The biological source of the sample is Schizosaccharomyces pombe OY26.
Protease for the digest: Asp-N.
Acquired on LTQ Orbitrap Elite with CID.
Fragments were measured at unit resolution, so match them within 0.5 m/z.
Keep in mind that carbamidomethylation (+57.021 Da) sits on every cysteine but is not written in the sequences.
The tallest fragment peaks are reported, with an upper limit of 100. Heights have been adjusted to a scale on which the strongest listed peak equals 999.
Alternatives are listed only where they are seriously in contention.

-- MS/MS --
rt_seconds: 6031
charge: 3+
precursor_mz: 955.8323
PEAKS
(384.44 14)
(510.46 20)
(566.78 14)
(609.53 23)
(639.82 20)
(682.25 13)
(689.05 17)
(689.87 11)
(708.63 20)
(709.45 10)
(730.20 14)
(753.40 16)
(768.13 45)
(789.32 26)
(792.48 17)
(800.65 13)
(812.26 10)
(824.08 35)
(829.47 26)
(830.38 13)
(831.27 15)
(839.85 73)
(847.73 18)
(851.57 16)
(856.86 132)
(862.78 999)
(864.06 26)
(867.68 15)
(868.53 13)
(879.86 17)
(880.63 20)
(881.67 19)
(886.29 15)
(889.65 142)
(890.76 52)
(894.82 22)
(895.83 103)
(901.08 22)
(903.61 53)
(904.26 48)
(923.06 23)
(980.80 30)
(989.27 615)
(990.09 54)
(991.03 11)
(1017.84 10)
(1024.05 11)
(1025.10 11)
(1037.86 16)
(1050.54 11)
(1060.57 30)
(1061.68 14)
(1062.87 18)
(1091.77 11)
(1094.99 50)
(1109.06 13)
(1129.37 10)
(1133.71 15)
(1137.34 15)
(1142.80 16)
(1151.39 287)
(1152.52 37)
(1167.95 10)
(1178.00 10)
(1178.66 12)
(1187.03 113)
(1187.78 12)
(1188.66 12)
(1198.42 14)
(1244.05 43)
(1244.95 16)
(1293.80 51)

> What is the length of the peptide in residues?
A total of 26 residues.

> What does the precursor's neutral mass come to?
Evaluating 3 × (m/z − 1.00728) gives 2864.475 Da.

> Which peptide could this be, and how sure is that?
DHLKPEVVMEVVEATKGNPNIANVVY - 99%

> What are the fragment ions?
y8 = 889.65, y10 = 1060.57, b16 2+ = 903.61, b18 2+ = 989.27, b21 2+ = 1151.39, b24 3+ = 862.78, b25 3+ = 895.83, b17-H2O 2+ = 923.06, b24-H2O 3+ or b24-NH3 3+ = 856.86, y22 2+ or b22 2+ = 1187.03, y8 iso1 = 890.76, y10 iso1 = 1061.68

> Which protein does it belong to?
Uncharacterized hydrolase C25B8.12c (SPAC25B8.12c, Q9UTA6), residues 97 to 122.

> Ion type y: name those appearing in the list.
y8 and y10.